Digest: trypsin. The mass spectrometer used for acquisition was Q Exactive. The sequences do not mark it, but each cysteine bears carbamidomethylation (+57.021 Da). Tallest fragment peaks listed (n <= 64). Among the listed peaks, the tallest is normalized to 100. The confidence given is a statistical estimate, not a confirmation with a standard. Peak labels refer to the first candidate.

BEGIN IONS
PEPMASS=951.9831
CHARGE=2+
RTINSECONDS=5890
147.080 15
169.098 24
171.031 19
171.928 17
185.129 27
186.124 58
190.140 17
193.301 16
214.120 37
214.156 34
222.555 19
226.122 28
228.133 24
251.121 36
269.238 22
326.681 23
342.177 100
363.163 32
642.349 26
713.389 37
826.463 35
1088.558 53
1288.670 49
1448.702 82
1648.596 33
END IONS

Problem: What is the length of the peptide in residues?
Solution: Residues: 16.

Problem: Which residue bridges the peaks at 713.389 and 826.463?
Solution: Delta = 113.074; match: leucine or isoleucine (L/I) (residue mass 113.084).

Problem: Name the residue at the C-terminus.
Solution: Residue: arginine (R).

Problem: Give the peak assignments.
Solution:
ion	m/z
y1	185.129
y5	642.349
y6	713.389
y7	826.463
y9	1088.558
y11	1288.670
y12	1448.702
b2	214.120
b3	342.177
a2	186.124
int. VQ	228.133

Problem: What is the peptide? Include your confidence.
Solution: NVQICSIFDIATELNR(+10) (near certain, 99%)